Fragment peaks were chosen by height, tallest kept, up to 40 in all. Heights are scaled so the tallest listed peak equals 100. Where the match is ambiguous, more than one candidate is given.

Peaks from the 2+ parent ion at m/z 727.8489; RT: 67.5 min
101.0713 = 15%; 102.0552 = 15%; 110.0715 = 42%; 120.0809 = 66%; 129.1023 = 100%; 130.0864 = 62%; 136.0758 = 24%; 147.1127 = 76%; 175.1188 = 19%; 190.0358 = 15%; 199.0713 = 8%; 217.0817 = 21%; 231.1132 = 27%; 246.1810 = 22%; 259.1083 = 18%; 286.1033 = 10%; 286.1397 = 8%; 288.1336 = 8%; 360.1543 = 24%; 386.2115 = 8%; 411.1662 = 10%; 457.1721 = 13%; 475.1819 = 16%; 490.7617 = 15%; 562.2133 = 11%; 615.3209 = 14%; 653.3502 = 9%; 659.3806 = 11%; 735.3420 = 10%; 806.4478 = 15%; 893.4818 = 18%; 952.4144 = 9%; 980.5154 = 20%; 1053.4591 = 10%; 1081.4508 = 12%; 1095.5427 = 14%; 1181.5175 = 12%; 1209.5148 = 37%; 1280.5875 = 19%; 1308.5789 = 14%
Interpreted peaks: 147.1127 is y1 | 246.1810 is y2 | 659.3806 is y5 | 806.4478 is y6 | 893.4818 is y7 | 980.5154 is y8 | 490.7617 is y8++ | 1095.5427 is y9 | 259.1083 is b2 | 360.1543 is b3 | 475.1819 is b4 | 562.2133 is b5 | 952.4144 is b8 | 1081.4508 is b9 | 1209.5148 is b10 | 1308.5789 is b11 | 129.1023 is y1-H2O | 130.0864 is y1-NH3 | 457.1721 is b4-H2O | 231.1132 is a2 | 1053.4591 is a9 | 1181.5175 is a10 | 1280.5875 is a11 | 199.0713 is int(TD-H2O) | 217.0817 is int(TD) | 101.0713 is imm. Q | 102.0552 is imm. E | 120.0809 is imm. F
First choice: (pyro)-QFTDSSFREQVK
Confidence: 99%
Calculated mass: 1453.6838 Da | Mass error: -0.4 ppm | Intensity explained: 80% | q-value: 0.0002 | Protein: Ceruloplasmin (Cp, Q61147) | Taxon: Mus musculus

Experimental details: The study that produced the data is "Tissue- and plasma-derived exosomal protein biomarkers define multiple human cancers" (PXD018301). The study's record names Homo sapiens and Mus musculus. Sample details: strain: Pan02 (pancreatic cancer cell line); material: exosomes from cell culture supernatant; extract: sequential ultracentrifugation, tryptic digest. Enzymatic digestion was performed using trypsin. Fragmentation: HCD.